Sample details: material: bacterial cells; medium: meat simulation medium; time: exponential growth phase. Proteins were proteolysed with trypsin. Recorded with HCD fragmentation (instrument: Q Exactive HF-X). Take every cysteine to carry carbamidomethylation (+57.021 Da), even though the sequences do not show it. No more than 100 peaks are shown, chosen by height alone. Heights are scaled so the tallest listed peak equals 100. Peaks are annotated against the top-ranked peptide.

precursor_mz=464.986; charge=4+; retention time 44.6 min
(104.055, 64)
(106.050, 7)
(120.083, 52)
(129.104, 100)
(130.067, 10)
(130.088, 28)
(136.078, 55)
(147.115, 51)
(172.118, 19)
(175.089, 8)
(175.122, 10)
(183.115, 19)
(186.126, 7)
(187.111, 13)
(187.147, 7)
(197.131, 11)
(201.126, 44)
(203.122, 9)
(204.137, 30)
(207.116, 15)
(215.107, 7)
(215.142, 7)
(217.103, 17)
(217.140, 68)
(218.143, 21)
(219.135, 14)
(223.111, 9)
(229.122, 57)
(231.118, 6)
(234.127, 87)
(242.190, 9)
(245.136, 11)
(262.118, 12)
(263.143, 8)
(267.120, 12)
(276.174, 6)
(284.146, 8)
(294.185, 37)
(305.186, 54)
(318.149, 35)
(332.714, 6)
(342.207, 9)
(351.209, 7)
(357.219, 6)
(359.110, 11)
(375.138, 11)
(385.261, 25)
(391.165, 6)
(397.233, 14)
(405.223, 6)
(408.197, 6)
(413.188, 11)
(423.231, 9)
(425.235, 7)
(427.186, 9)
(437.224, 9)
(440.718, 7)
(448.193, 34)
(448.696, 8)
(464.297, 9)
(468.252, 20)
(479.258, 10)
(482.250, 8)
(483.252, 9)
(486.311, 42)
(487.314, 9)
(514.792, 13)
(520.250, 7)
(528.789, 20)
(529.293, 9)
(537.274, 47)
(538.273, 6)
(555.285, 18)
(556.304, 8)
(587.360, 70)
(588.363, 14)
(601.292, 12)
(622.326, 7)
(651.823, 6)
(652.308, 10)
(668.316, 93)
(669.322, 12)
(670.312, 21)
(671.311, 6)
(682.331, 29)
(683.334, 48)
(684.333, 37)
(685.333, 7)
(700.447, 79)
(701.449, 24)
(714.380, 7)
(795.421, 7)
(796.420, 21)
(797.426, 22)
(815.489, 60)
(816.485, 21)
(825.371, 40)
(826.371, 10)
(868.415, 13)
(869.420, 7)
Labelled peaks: 147.115 y1; 204.137 y2; 305.186 y3; 468.252 y4; 555.285 y5; 670.312 y6; 242.190 b2; 357.219 b3; 601.292 b5; 714.380 b6; 479.258 b8++; 528.789 b9++; 651.823 b11++; 129.104 y1-H2O; 130.088 y1-NH3; 186.126 y2-H2O; 187.111 y2-NH3; 537.274 y5-H2O; 652.308 y6-H2O; 104.055 immonium M; 136.078 immonium Y; 529.293 b9++ isotope; 538.273 y5-H2O isotope; 671.311 y6 isotope
Suggested sequence: IKDEDLKDVMDSYTGK
Chance of being right: 0.99
PTMs: none; Formula: C79H129N19O30S; Calculated monoisotopic mass: 1855.8873 Da; Share of listed intensity explained: 28%; Bond coverage: 12 of 15; Protein's organism: Carnobacterium divergens; Measured neutral mass: 1855.915 Da; Order not fixed by the main ion series: I1-K2, E4-D5, K7-D8
Likely co-fragmented peptide: MLAEMGFK, charge 2, m/z 463.73; its peaks: 245.136 b2; 294.185 y2; 351.209 y3; 482.250 y4; 682.331 y6; 795.421 y7